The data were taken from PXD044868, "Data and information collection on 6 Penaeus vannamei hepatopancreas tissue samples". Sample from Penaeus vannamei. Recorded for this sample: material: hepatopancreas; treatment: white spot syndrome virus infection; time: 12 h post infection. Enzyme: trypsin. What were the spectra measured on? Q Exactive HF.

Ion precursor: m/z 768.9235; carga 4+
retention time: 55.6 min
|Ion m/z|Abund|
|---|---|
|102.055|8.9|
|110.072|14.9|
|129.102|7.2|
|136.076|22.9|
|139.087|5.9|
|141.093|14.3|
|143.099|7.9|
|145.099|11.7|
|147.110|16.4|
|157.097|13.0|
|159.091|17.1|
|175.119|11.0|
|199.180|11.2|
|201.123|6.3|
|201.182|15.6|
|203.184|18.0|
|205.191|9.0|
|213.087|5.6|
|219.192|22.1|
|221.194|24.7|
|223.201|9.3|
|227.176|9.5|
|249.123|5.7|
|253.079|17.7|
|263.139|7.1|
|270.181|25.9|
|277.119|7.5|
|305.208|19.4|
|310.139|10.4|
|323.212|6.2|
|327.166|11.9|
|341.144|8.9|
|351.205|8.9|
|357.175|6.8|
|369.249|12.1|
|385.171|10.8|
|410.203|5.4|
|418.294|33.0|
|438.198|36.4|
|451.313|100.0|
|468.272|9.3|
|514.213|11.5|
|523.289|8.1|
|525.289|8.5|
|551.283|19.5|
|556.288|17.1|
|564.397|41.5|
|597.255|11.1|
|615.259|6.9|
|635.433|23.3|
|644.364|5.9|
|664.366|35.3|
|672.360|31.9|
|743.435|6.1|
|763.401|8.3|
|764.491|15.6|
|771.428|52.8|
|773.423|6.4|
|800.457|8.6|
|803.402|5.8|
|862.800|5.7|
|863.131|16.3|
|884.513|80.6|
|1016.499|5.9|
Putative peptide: (itraq8)-YGFVLPPDQIIPTGEETFEALK(itraq8) (prob. 0.99)
Calculated monoisotopic mass: 3071.6681 Da
From protein: Carboxypeptidase B (C7M84_024973, A0A3R7SYN4)
Location: 195-216
Protein's organism: Penaeus vannamei
Neutral mass: 3071.665 Da
Residues the ladder does not order: P6-I11, P12-E19
Peak identities:
m/z 451.313: y1
m/z 564.397: y2
m/z 635.433: y3
m/z 763.401: y11^2
m/z 468.272: b1
m/z 525.289: b2
m/z 672.360: b3
m/z 771.428: b4
m/z 884.513: b5
m/z 644.364: a3
m/z 743.435: a4
m/z 199.180: int II-28
m/z 213.087: int PD
m/z 227.176: int II
m/z 249.123: int TF
m/z 310.139: int PPD
m/z 341.144: int PDQ
m/z 357.175: int DQI
m/z 385.171: int PTGE
m/z 438.198: int PPDQ
m/z 514.213: int PTGEE
m/z 615.259: int PTGEET
m/z 102.055: imm(E)
m/z 136.076: imm(Y)
m/z 305.208: intact tag